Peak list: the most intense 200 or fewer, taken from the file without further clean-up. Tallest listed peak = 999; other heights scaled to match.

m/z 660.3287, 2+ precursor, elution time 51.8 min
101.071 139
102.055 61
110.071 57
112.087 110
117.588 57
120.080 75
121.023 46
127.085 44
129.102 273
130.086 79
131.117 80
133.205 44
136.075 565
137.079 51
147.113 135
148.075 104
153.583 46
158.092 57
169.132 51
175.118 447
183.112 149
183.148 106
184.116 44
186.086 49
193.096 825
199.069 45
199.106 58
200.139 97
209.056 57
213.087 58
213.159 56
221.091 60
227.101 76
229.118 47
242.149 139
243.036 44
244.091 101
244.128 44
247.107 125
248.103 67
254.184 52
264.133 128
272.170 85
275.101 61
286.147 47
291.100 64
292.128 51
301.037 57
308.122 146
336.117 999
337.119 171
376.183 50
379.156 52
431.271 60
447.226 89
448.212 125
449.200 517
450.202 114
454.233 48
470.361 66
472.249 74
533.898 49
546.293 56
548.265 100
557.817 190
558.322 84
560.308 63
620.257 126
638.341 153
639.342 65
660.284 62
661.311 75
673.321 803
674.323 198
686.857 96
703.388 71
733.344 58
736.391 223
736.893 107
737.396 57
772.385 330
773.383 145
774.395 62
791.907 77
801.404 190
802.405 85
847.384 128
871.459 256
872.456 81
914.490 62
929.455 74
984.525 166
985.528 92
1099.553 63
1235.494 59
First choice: [Carbamidomethyl]-YDLVVPEAGGSR
Confidence: very likely, 85%
Modified residues: carbamidomethylation on the N-terminus; Calculated mass: 1318.6517 Da; Matched intensity: 55%; Bonds covered: 7 of 11; Protein: Plastocyanin-like domain-containing protein (NITMOv2_3660, A0A0K2GHG0); Protein positions: 1156-1167; Observed mass: 1318.643 Da
Interpreted peaks: b2+ at 336.117, a1+ at 193.096, y7+ at 673.321, immonium Y at 136.075, b3+ at 449.200, y1+ at 175.118, y8+ at 772.385, y9+ at 871.459, y7+ iso1 at 674.323, b2+ iso1 at 337.119, y10+ at 984.525, a2+ at 308.122, y8+ iso1 at 773.383, b3+ iso1 at 450.202, immonium R-NH3 at 112.087, b4+ at 548.265, y10+ iso1 at 985.528, y5+ at 447.226, y9+ iso1 at 872.456, int. PE at 227.101, y11+ at 1099.553, immonium E at 102.055, b1+ at 221.091, int. PE-CO at 199.106, y1-NH3+ at 158.092, int. LV at 213.159, immonium Y iso1 at 137.079, int. AGG at 186.086, int. DL at 229.118

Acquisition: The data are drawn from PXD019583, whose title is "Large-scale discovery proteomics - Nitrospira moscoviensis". The material is from Nitrospira moscoviensis. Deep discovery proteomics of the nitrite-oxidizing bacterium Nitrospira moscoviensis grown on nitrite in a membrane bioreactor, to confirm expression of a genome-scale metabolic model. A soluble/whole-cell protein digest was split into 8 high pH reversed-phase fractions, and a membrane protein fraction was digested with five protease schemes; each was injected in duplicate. Experimental condition: run type: fraction series; strain: M-1; genome: NZ_CP011801.1; material: cells; medium: NOB mineral salts medium with nitrite; setting: membrane bioreactor, steady state; extract: soluble protein fraction, high pH reversed-phase fractionated; fraction: high pH fraction 3. The proteins had been digested by trypsin. The measurements were made on Q Exactive.